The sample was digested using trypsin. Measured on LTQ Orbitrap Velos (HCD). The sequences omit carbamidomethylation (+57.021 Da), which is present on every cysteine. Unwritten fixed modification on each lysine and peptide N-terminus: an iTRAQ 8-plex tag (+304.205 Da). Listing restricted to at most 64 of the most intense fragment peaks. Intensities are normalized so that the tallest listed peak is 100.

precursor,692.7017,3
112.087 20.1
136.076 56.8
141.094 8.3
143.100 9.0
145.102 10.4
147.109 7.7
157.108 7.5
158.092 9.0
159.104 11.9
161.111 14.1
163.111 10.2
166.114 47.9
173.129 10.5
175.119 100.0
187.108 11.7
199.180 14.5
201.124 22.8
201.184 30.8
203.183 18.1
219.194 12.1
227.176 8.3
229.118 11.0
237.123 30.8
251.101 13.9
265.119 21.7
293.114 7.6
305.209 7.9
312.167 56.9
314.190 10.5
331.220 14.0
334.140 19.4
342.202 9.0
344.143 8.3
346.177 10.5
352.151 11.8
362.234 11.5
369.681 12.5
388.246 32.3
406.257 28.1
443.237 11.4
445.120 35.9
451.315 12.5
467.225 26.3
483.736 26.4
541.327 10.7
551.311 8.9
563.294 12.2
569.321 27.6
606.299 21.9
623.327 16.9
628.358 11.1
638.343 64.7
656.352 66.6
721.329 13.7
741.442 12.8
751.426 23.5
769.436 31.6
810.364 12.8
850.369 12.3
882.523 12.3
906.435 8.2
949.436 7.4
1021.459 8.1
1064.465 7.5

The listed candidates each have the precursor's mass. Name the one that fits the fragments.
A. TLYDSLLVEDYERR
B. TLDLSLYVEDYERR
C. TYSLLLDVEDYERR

C

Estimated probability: 99%
Marked peaks: Imm-R-NH3 (112.087); Imm-Y (136.076); y1-H2O (157.108); y1-NH3 (158.092); y2^2+ (166.114); internal SL-CO (173.129); y1 (175.119); internal LL-CO (199.180); internal SL (201.124); internal LL (227.176); internal LD (229.118); internal YS (251.101); internal YE-CO (265.119); internal YE (293.114); intact tag (305.209); y4^2+ (312.167); y2-NH3 (314.190); y2 (331.220); internal LLD (342.202); internal DVE (344.143); y5^2+ (369.681); b1 (406.257); y3-NH3 (443.237); y7^2+ (483.736); a2 (541.327); b2-H2O (551.311); b2 (569.321); y4-NH3 (606.299); y4 (623.327); a3 (628.358); b3-H2O (638.343); b3 (656.352); y5-NH3 (721.329); a4 (741.442); b4-H2O (751.426); b4 (769.436); y6-NH3 (850.369); b5 (882.523); y7-NH3 (949.436); y8-NH3 (1064.465)